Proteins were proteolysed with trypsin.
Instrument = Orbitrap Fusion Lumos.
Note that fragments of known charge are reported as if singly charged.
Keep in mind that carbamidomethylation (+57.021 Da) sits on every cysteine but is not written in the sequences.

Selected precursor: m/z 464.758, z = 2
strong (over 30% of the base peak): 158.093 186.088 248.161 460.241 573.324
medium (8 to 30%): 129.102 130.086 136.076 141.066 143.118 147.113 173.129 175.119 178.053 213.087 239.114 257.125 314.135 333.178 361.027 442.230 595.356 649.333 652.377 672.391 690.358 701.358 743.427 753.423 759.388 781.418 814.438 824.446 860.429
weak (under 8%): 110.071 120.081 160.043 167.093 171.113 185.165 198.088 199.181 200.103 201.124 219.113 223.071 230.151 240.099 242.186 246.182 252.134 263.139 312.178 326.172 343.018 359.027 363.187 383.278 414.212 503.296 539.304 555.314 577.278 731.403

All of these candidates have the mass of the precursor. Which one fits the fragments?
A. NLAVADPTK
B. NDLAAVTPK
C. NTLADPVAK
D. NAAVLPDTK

D; NAAVLPDTK.

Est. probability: 0.99
Fragment annotation: 147.113 y1, 248.161 y2, 363.187 y3, 460.241 y4, 573.324 y5, 672.391 y6, 743.427 y7, 186.088 b2, 257.125 b3, 129.102 y1-H2O, 130.086 y1-NH3, 230.151 y2-H2O, 442.230 y4-H2O, 555.314 y5-H2O, 239.114 b3-H2O, 240.099 b3-NH3, 158.093 a2, 143.118 internal-AV-CO, 171.113 internal-AV, 213.087 internal-PD, 314.135 internal-PDT, 326.172 internal-LPD